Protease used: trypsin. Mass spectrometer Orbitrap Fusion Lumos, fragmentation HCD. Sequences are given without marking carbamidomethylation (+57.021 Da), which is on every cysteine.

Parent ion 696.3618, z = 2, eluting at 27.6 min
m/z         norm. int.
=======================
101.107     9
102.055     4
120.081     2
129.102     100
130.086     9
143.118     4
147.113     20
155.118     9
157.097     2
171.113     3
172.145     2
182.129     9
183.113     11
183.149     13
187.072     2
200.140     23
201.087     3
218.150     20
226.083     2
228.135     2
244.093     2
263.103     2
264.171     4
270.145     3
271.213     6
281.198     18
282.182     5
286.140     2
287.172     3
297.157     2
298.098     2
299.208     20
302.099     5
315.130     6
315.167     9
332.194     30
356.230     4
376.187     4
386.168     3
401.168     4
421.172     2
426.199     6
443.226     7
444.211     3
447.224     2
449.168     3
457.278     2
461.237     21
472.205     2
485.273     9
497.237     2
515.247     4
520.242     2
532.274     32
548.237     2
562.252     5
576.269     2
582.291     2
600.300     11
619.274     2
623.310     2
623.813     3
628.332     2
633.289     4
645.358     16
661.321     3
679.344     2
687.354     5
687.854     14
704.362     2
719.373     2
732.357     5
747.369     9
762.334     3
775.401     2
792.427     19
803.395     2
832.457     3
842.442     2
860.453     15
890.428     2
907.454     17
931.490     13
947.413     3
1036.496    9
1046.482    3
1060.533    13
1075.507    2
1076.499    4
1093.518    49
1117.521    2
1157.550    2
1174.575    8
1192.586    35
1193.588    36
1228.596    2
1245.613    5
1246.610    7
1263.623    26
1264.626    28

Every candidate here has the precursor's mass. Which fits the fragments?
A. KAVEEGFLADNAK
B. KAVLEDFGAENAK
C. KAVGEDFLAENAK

C, namely KAVGEDFLAENAK. Matches among the b and y ions: 13 for A, 17 for B and 24 for C.

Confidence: confident, 99%
Annotation: a1 at 101.107 | immonium E at 102.055 | immonium F at 120.081 | y1-H2O at 129.102 | y1-NH3 at 130.086 | internal AV-CO at 143.118 | y1 at 147.113 | internal VG at 157.097 | internal AV at 171.113 | a2 at 172.145 | b2-H2O at 182.129 | b2-NH3 at 183.113 | internal GE at 187.072 | b2 at 200.140 | internal AE at 201.087 | y2 at 218.150 | internal EN-H2O at 226.083 | internal AVG at 228.135 | internal EN at 244.093 | internal DF at 263.103 | a3 at 271.213 | b3-H2O at 281.198 | b3-NH3 at 282.182 | internal VGE at 286.140 | b3 at 299.208 | internal GED at 302.099 | internal AEN at 315.130 | y3-NH3 at 315.167 | y3 at 332.194 | b4 at 356.230 | internal DFL at 376.187 | internal AENA at 386.168 | internal VGED at 401.168 | y4-H2O at 443.226 | y4-NH3 at 444.211 | internal DFLA at 447.224 | internal GEDF at 449.168 | a5 at 457.278 | y4 at 461.237 | b5 at 485.273 | y5-NH3 at 515.247 | y5 at 532.274 | b6-H2O at 582.291 | b6 at 600.300 | b12²⁺ at 623.310 | b12²⁺+i at 623.813 | y6-NH3 at 628.332 | y6 at 645.358 | precursor-H2O²⁺ at 687.354 | precursor-NH3²⁺ at 687.854 | a7 at 719.373 | b7 at 747.369 | y7-NH3 at 775.401 | y7 at 792.427 | a8 at 832.457 | b8-H2O at 842.442 | b8 at 860.453 | y8-NH3 at 890.428 | y8 at 907.454 | b9 at 931.490 | y9 at 1036.496 | b10 at 1060.533 | y10-H2O at 1075.507 | y10-NH3 at 1076.499 | y10 at 1093.518 | b11-NH3 at 1157.550 | b11 at 1174.575 | y11 at 1192.586 | y11+i at 1193.588 | b12-NH3 at 1228.596 | b12 at 1245.613 | b12+i at 1246.610 | y12 at 1263.623 | y12+i at 1264.626